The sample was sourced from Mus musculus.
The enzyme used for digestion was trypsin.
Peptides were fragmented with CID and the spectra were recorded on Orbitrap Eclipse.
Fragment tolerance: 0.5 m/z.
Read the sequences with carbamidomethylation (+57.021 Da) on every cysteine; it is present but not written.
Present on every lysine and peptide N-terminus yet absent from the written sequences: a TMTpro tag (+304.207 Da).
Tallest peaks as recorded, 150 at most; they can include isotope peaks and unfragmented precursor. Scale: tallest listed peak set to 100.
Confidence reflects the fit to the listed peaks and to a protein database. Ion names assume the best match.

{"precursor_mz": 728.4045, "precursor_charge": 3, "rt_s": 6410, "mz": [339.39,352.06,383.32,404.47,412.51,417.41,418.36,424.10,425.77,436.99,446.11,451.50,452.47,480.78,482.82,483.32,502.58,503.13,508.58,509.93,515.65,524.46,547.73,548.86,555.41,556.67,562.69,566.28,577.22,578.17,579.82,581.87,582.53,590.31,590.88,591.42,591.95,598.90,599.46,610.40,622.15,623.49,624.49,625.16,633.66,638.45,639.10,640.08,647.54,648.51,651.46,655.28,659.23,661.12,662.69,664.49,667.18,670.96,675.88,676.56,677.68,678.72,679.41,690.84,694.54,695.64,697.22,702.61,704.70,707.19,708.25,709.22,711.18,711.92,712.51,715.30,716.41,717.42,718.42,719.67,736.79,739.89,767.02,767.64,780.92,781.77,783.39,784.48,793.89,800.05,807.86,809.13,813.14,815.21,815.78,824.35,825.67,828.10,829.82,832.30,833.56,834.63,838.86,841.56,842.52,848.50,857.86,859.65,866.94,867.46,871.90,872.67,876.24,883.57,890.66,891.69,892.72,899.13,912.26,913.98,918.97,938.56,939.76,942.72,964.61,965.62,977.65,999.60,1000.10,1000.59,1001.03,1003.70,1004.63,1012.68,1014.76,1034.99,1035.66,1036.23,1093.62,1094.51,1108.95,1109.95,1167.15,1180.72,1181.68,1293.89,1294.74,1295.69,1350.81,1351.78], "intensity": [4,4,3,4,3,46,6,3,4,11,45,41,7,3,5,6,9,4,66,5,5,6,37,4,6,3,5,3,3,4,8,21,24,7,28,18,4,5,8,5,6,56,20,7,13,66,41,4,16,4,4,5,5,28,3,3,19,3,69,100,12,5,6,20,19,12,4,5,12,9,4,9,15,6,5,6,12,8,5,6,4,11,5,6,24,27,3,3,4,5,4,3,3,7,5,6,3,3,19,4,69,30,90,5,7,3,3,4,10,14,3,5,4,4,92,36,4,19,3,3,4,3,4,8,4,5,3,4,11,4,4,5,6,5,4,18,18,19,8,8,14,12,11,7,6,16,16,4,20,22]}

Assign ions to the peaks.
890.66 is y6, 838.86 is b12++, 675.88 is b9++, 833.56 is y5, 508.58 is y2, 638.45 is b8-H2O++, 623.49 is y3, 417.41 is y5++, 446.11 is y6++, 451.50 is y1, 547.73 is b6++, 891.69 is y6 iso1, 834.63 is y5 iso1, 590.88 is b7++, 780.92 is b11++, 581.87 is b7-H2O++, 624.49 is y3 iso1, 1350.81 is b9, 667.18 is b9-H2O++, 1293.89 is b8, 1294.74 is b8 iso1, 647.54 is b8++, 866.94 is b13++, 502.58 is y7++, 1093.62 is b6, 1180.72 is b7, 452.47 is y1 iso1, 1181.68 is b7 iso1, 555.41 is b2, 702.61 is b3, 872.67 is y6-H2O, 1003.70 is y7, 883.57 is y13++, 964.61 is b5

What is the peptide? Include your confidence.
LHFFDESLGPLDGK
Confidence: firm
Competing matches: none

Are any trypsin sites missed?
None present.

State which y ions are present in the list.
y1, y2, y3, y5, y6, y7 and y13.